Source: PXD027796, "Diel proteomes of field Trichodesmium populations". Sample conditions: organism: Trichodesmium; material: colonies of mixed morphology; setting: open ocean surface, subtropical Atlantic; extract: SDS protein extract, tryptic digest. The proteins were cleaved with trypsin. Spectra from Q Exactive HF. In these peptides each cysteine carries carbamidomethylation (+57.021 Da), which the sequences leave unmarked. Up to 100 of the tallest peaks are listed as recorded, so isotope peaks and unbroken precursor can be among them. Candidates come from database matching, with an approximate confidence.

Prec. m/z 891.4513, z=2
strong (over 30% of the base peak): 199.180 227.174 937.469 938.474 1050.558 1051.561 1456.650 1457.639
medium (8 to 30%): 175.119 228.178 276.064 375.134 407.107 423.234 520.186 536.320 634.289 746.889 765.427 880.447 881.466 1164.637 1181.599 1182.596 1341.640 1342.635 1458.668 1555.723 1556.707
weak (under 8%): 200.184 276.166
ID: LLVDCMLGDQTLFTR
Estimated probability: 0.99
Could also be: none close
Modified residues: only the fixed ones | Monoisotopic mass: 1780.8852 Da | Explained intensity: 87% | Precursor neutral mass: 1780.888 Da | Order not shown by the fragments: Q10-T11
Fragment matches: 175.12 [y1], 199.18 [a2], 200.18 [a2 13C], 227.17 [b2], 228.18 [b2 13C], 276.06 [int(DC)], 276.17 [y2], 375.13 [int(VDC)], 407.11 [int(DCM)], 423.23 [y3], 520.19 [int(DCML)], 536.32 [y4], 765.43 [y6], 880.45 [y7], 937.47 [y8], 938.47 [y8 13C], 1050.56 [y9], 1051.56 [y9 13C], 1181.60 [y10], 1182.60 [y10 13C], 1341.64 [y11], 1342.64 [y11 13C], 1456.65 [y12], 1555.72 [y13]